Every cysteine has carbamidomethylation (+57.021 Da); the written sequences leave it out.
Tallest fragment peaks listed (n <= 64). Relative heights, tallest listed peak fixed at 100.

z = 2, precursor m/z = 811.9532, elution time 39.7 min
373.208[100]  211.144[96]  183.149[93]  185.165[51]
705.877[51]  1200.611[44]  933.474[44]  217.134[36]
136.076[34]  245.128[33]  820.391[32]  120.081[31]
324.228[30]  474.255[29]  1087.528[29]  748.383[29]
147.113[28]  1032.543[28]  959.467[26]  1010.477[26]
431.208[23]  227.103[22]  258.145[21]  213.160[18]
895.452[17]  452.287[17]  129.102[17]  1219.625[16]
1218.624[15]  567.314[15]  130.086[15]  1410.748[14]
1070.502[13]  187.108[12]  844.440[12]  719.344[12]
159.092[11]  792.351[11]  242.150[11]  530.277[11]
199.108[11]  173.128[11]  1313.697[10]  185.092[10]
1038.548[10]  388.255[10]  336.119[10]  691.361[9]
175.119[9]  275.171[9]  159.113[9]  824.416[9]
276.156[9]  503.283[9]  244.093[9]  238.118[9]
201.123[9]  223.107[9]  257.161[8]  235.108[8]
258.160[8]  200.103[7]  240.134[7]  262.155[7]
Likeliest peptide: LVPLLQDQELTPEK (prob. 0.99)
Precursor error: -0.5 ppm
Matched intensity: 39%
Backbone bonds with an ion: 10 of 13
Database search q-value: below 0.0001
Protein match: Lipoprotein (VSAL_I2040, B6EHR3)
Position in protein: 291-304
Neutral mass: 1621.892 Da
Residues the ladder does not order: L1-V2, Q8-L10
Peaks accounted for: y1-H2O at 129.102, y1-NH3 at 130.086, y1 at 147.113, a2 at 185.165, b2 at 213.160, y2-H2O at 258.145, y2 at 276.156, int(PLL) at 324.228, y3 at 373.208, int(PLLQ) at 452.287, y4 at 474.255, int(PLLQD) at 567.314, y12^2 at 705.877, y7 at 844.440, y8 at 959.467, y9-NH3 at 1070.502, y9 at 1087.528, y10 at 1200.611, y11 at 1313.697, y12 at 1410.748
Apparently also in the isolation window: VSYGDAQAVETTTVDFGSTDLQK/3 at m/z 811.39, with b2 at 187.108, y2 at 275.171, y3 at 388.255, y4 at 503.283, y6 at 691.361, y7 at 748.383, b8 at 792.351, y8 at 895.452, y9 at 1010.477

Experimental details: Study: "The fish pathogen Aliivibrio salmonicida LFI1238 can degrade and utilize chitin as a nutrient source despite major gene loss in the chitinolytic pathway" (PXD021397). This sample is of Aliivibrio salmonicida LFI1238 origin. Digestion enzyme: trypsin. Mass spectrometer: Q Exactive. Fragmentation method: HCD.